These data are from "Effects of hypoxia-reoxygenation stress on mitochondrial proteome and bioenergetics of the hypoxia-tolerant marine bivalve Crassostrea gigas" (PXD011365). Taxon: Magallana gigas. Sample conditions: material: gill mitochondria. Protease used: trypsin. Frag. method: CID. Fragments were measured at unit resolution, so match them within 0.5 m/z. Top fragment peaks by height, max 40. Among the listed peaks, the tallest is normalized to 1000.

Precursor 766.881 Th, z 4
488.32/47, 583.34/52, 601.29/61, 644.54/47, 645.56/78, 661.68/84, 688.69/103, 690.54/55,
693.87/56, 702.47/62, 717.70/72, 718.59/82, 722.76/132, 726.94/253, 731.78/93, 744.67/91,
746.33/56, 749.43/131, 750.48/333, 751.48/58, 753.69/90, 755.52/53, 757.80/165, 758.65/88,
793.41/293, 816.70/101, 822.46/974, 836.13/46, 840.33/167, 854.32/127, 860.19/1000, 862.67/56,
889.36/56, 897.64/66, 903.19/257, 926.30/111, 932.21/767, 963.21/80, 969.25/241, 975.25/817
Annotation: 718.59 is y13++, 840.33 is y15++, 688.69 is y18+++, 793.41 is y21+++, 822.46 is y22+++, 860.19 is y23+++, 932.21 is y25+++, 975.25 is y26+++, 601.29 is b6, 644.54 is b12++, 693.87 is b13++, 746.33 is y6-NH3, 750.48 is y20+++ or b14++
Likeliest peptide: AAESELSEANERVNELSAQVSSFQGQKR (90%)
Cleavages seen: 9 of 27 | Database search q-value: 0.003 | Observed mass: 3063.495 Da | Residues whose order the peaks leave open: S4-E5, E8-N10, E11-R12, N14-E15, L16-R28